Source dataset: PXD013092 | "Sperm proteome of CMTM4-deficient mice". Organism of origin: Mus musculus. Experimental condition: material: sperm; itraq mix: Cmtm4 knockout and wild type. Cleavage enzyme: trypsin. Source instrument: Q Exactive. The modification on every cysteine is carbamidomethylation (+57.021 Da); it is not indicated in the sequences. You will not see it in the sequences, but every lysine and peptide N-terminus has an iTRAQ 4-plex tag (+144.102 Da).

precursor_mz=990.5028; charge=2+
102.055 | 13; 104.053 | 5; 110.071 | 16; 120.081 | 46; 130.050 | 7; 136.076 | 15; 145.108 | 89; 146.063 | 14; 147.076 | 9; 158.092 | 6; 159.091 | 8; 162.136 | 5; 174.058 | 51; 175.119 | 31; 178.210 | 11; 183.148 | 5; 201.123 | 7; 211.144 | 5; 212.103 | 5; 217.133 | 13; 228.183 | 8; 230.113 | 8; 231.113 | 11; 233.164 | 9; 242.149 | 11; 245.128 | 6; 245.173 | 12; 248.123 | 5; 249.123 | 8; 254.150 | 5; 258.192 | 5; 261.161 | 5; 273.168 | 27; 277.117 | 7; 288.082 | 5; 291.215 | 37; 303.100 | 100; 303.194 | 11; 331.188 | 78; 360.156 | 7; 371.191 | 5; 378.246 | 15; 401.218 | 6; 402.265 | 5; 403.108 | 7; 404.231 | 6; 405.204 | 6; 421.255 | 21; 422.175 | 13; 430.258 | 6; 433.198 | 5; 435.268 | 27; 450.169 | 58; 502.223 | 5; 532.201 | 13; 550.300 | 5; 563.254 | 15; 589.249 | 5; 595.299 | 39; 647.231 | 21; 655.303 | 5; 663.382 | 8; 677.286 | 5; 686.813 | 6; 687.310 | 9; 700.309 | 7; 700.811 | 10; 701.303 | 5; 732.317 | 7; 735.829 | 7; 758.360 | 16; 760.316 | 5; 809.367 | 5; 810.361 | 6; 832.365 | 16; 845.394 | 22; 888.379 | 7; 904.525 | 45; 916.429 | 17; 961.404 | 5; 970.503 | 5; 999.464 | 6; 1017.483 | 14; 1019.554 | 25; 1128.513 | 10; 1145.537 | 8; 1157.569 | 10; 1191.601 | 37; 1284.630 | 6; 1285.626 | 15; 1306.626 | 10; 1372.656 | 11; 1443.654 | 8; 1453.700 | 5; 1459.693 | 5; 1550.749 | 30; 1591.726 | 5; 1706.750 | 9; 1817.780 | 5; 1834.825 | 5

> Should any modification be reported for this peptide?
No modification to report.

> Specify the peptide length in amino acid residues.
Peptide length = 15 residues.

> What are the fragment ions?
- y1 +R, 175.119
- y3 +FV, 421.255
- y4 +E, 550.300
- y5 +L, 663.382
- y7 +IQ, 904.525
- y8 +D, 1019.554
- y10 +GD, 1191.601
- y11 +D, 1306.626
- y12 +F, 1453.700
- y13 +P, 1550.749
- b1 +W, 331.188
- b2 +V, 430.258
- y1-NH3, 158.092
- y3-NH3, 404.231
- a1, 303.194
- a2, 402.265
- internal DGD, 288.082
- internal PFD, 360.156
- internal QLE, 371.191
- internal DGDD, 403.108
- internal PFDGD, 532.201
- internal PFDGDD, 647.231
- immonium E, 102.055
- immonium F, 120.081
- immonium W, 159.091
- whole tag, 145.108

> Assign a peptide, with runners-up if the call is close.
WVPFDGDDIQLEFVR
Posterior probability: 99%
Competing matches: n/a